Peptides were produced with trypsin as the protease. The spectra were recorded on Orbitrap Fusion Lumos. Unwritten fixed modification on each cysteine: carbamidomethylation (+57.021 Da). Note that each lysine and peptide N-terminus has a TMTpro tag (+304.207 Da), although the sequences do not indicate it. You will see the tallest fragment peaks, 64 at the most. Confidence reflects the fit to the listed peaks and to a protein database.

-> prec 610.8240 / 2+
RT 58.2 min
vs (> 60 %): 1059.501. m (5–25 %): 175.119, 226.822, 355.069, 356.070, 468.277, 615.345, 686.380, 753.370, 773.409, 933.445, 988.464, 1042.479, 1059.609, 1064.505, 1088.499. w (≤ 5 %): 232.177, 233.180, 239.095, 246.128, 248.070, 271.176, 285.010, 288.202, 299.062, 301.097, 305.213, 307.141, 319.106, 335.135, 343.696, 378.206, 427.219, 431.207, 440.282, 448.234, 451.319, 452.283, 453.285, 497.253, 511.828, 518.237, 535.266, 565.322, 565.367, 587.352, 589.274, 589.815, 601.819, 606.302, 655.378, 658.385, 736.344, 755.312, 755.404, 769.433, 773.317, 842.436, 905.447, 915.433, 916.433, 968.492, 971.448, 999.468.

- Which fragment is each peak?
  175.119 [y1]; 615.345 [b2]; 753.370 [y6]; 468.277 [b1]; 773.409 [b4]; 686.380 [b3]; 933.445 [b5]; 755.404 [b4-H2O]; 271.176 [y2-NH3]; 305.213 [whole tag]; 440.282 [a1]; 905.447 [a5]; 431.207 [y3-NH3]; 606.302 [y5]; 535.266 [y4]; 288.202 [y2]; 518.237 [y4-NH3]; 736.344 [y6-NH3]; 601.819 [p-H2O++]; 915.433 [b5-H2O]; 589.274 [y5-NH3]; 448.234 [y3]; 587.352 [a2]; 319.106 [internal ASC]; 301.097 [internal ASC-H2O]; 658.385 [a3]

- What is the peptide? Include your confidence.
  YFASCIR
Probability: 99%

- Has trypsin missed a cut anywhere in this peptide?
  None were missed.